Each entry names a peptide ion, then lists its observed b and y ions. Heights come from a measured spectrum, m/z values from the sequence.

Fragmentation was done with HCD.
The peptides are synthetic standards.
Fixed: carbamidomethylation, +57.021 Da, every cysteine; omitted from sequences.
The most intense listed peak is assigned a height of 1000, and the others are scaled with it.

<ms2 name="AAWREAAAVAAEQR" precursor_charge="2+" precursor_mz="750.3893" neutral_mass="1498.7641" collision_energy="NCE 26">
<mz>175.119 303.178 463.746 485.262 499.264 503.257 574.294 586.313 614.305 673.363 679.352 714.871 744.400 756.379 815.437 827.416 886.474 926.484 997.521 1015.517 1068.558 1197.601 1325.660</mz>
<y>320 1000 70 170 80 70 120 60 60 90 50 50 140 60 120 70 160 130 160 260 100 530 70</y>
<assignment>"y1" "y2" "b9 2+" "b4" "b10 2+" "y4" "y5" "y11 2+" "b5" "y6" "y12 2+" "y13 2+" "y7" "b7" "y8" "b8" "y9" "b9" "b10" "y10" "b11" "b12" "b13"</assignment>
</ms2>

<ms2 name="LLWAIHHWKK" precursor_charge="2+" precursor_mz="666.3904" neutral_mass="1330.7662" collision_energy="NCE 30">
<mz>147.113 227.175 275.208 413.255 460.267 461.287 484.292 553.306 593.338 597.376 598.346 609.848 734.435 735.405 848.489 871.494 919.526 1057.573 1105.605 1185.668</mz>
<y>290 260 170 210 50 190 300 1000 240 40 320 300 100 430 290 130 490 180 650 50</y>
<assignment>"y1" "b2" "y2" "b3" "y7 2+" "y3" "b4" "y8 2+" "b9 2+" "b5" "y4" "y9 2+" "b6" "y5" "y6" "b7" "y7" "b8" "y8" "b9"</assignment>
</ms2>

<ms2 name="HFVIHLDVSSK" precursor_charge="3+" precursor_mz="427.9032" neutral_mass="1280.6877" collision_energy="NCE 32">
<mz>147.113 234.145 285.135 317.677 321.177 374.219 384.203 393.211 420.245 431.732 449.753 481.266 497.287 499.287 524.782 535.272 572.822 634.346 648.356 747.430 785.415 862.457 898.499</mz>
<y>260 250 510 400 330 60 510 180 220 1000 40 60 720 30 40 330 40 200 310 20 130 30 50</y>
<assignment>"y1" "y2" "b2" "b5 2+" "y3" "b6 2+" "b3" "y7 2+" "y4" "b7 2+" "y8 2+" "b8 2+" "b4" "y9 2+" "b9 2+" "y5" "y10 2+" "b5" "y6" "b6" "y7" "b7" "y8"</assignment>
</ms2>

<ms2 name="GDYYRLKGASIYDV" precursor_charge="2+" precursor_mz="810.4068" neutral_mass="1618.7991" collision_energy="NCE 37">
<mz>118.086 173.056 233.113 336.119 396.177 448.735 477.246 499.182 556.280 612.822 655.283 751.867 768.367 896.462 953.484 1111.553 1224.637 1387.700</mz>
<y>200 260 820 460 220 20 160 100 340 100 1000 180 420 820 260 580 220 100</y>
<assignment>"y1" "b2" "y2" "b3" "y3" "b7 2+" "b8 2+" "b4" "b10 2+" "b11 2+" "b5" "b13 2+" "b6" "b7" "b8" "b10" "b11" "b12"</assignment>
</ms2>

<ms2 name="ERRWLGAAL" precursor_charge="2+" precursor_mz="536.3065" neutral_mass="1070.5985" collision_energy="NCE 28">
<mz>132.102 203.139 286.151 314.669 331.198 371.211 399.722 435.241 442.252 470.759 471.785 630.361 786.462</mz>
<y>150 240 30 30 20 40 60 70 70 340 1000 30 80</y>
<assignment>"y1" "y2" "b2" "b4 2+" "y4" "b5 2+" "b6 2+" "b7 2+" "b3" "b8 2+" "y8 2+" "y6" "y7"</assignment>
</ms2>

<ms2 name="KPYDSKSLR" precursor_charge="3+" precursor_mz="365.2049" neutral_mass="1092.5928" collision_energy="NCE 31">
<mz>175.119 288.203 295.685 375.235 389.218 434.730 483.256 503.330 504.245 590.362 705.389 868.452</mz>
<y>310 80 180 1000 30 70 250 130 120 370 660 620</y>
<assignment>"y1" "y2" "y5 2+" "y3" "b3" "y7 2+" "y8 2+" "y4" "b4" "y5" "y6" "y7"</assignment>
</ms2>

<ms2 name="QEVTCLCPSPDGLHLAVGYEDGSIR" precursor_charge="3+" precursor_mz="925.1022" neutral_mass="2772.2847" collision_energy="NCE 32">
<mz>175.119 258.108 357.177 432.257 458.225 547.283 658.833 676.326 743.886 839.389 849.926 893.442 896.411 941.968 995.479 1021.984 1066.516 1078.526 1179.600 1209.065 1316.659 1486.765</mz>
<y>260 680 410 900 180 200 160 160 90 60 590 330 1000 970 530 410 950 140 600 60 300 70</y>
<assignment>"y1" "b2" "b3" "y4" "b4" "y5" "y12 2+" "y6" "y14 2+" "y7" "y16 2+" "y17 2+" "y8" "y18 2+" "y9" "y19 2+" "y10" "y20 2+" "y11" "y22 2+" "y12" "y14"</assignment>
</ms2>